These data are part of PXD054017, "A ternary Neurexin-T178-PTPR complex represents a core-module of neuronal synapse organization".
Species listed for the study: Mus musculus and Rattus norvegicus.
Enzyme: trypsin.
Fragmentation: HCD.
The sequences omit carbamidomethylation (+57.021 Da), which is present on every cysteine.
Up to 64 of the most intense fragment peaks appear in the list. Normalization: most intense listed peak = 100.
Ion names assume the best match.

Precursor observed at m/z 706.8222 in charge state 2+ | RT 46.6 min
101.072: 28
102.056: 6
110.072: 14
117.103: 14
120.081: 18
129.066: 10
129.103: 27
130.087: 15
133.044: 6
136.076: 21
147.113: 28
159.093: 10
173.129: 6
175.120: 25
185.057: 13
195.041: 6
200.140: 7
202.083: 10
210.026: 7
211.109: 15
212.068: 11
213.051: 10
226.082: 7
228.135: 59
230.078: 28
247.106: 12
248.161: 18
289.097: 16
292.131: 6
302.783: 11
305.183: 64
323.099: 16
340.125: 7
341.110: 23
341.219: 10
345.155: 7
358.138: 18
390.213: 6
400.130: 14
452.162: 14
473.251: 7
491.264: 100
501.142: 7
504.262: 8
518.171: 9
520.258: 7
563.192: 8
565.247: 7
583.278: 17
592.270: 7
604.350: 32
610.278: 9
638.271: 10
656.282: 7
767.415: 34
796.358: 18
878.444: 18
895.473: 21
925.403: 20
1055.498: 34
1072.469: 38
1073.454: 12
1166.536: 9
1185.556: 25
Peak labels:
101.07: immonium Q
129.10: y1-18
130.09: y1-17
133.04: immonium C(cam)
136.08: immonium Y
147.11: y1
159.09: immonium W
202.08: a2
212.07: b2-18
213.05: b2-17
230.08: b2
248.16: y2
289.10: int QC
292.13: int QY
305.18: y3
340.13: b3-18
341.11: b3-17
345.16: int WGT
358.14: b3
452.16: int CQY
473.25: y4-18
491.26: y4
501.14: b4-17
518.17: b4
520.26: int YIWG
565.25: int CQYI
583.28: y9-18(2+)
604.35: y5
767.42: y6
878.44: y7-17
895.47: y7
1055.50: y8
1166.54: y9-17
Peptide call: DNQCQYIWGTK
Confidence in the match: 99%
Modifications: only the fixed ones; Elemental formula: C61H89N17O20S; Mass error: +7.6 ppm; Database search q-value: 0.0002; Observed mass: 1411.630 Da; Order not shown by the fragments: D1-N2